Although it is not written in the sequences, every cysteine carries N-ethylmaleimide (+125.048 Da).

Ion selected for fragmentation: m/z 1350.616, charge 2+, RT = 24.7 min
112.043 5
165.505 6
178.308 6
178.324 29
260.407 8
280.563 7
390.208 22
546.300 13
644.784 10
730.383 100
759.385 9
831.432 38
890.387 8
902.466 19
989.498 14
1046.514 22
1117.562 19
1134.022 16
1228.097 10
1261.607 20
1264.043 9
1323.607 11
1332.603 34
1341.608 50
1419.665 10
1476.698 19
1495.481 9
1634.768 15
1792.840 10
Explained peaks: 390.208 = y3, 546.300 = y5, 730.383 = y7, 831.432 = y8, 902.466 = y9, 989.498 = y10, 1046.514 = y11, 1117.562 = y12, 1261.607 = y14, 1419.665 = y16, 1476.698 = y17, 1634.768 = y19, 1792.840 = y21, 1134.022 = y27 2+, 890.387 = b11-H2O, 1341.608 = precursor-H2O 2+
Assignment: ASSSTGTGTGTGTGTGGTGSAGSATPSGVQSR
Probability: 0.90
Elemental formula: C103H174N36O49
Calculated monoisotopic mass: 2699.2230 Da
Share of listed intensity explained: 72%
Cleavages seen: 14 of 31
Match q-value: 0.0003
Observed mass: 2699.217 Da
Stretches of unproven order: A1-T5, G6-T11, G12-T13, G14-T15, G17-T18, G19-S20, P26-S27, G28-V29, Q30-R32

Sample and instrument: Organisms in this study: Yarrowia lipolytica and Rhodotorula toruloides. Conditions of this sample: strain: IFO0880; material: cells; method: label-free data-dependent acquisition, Orbitrap Fusion Lumos. The peptides come from proteins digested with trypsin. These are HCD spectra.